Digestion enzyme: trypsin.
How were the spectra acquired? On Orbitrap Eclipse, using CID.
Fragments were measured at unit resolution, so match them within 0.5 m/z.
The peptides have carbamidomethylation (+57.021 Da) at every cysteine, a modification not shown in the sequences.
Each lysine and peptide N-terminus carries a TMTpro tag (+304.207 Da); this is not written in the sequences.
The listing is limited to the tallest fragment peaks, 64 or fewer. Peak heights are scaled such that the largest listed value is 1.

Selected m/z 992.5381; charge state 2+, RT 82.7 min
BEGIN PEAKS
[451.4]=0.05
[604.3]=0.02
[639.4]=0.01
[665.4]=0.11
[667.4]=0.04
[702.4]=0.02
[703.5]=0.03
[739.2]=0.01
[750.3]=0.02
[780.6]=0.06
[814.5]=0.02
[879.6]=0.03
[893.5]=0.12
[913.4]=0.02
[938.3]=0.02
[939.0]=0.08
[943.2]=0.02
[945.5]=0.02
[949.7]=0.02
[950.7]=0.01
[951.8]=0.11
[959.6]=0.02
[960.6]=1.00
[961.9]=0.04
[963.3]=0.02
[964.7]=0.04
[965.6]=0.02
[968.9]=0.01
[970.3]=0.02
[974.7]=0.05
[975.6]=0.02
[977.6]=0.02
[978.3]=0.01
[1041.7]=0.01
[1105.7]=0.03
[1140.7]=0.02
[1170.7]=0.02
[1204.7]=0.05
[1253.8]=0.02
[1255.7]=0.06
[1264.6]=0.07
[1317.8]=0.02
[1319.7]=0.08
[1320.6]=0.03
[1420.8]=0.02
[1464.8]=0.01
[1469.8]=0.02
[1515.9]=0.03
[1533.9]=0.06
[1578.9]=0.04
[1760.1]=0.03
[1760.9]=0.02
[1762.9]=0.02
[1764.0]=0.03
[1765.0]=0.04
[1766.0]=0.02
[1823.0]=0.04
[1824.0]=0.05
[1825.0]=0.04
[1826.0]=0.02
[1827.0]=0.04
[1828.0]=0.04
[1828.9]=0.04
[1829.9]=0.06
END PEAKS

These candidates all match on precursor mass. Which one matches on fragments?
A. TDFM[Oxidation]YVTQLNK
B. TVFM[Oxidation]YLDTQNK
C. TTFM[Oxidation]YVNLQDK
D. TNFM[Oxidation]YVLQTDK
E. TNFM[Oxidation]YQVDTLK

Answer: E

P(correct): 99%
Peak annotations:
y1: 451.4
a3: 639.4
y3: 665.4
b3: 667.4
y4: 780.6
b4: 814.5
y5: 879.6
b5-H2O: 959.6
b5-NH3: 960.6
b5: 977.6
b6: 1105.7
y7: 1170.7
b7: 1204.7
b8: 1319.7
b8 iso1: 1320.6
b9: 1420.8
b10-H2O: 1515.9
b10: 1533.9
y10: 1578.9